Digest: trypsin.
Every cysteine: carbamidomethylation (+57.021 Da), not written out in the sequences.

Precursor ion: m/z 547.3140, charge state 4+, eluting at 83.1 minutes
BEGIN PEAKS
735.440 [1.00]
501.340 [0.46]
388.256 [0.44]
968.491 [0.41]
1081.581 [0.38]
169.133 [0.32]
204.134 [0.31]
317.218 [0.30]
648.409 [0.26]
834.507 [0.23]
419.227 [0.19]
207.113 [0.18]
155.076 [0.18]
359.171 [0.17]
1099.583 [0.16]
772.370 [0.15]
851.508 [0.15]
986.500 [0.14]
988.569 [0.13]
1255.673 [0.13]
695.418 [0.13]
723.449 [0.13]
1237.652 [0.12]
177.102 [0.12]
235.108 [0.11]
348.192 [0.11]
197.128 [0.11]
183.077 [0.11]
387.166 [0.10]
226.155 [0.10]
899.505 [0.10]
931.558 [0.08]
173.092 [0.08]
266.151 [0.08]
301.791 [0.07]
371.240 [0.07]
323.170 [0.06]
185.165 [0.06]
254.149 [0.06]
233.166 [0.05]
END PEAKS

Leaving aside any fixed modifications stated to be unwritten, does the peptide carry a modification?
The answer is no.

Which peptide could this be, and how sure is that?
EAGFQTRPVLVGPVSFLALGK
Confidence: high

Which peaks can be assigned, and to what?
169.13 is internal PV-CO; 173.09 is a2; 183.08 is b2-H2O; 197.13 is internal PV; 204.13 is y2; 207.11 is internal SF-CO; 235.11 is internal SF; 254.15 is internal VGP; 317.22 is y3; 348.19 is internal SFL; 387.17 is b4-H2O; 388.26 is y4; 419.23 is internal SFLA; 501.34 is y5; 648.41 is y6; 735.44 is y7; 772.37 is b7-H2O; 834.51 is y8; 931.56 is y9; 968.49 is b9-H2O; 986.50 is b9; 988.57 is y10; 1081.58 is b10-H2O; 1099.58 is b10; 1237.65 is b12-H2O; 1255.67 is b12

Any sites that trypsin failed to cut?
The peptide contains none.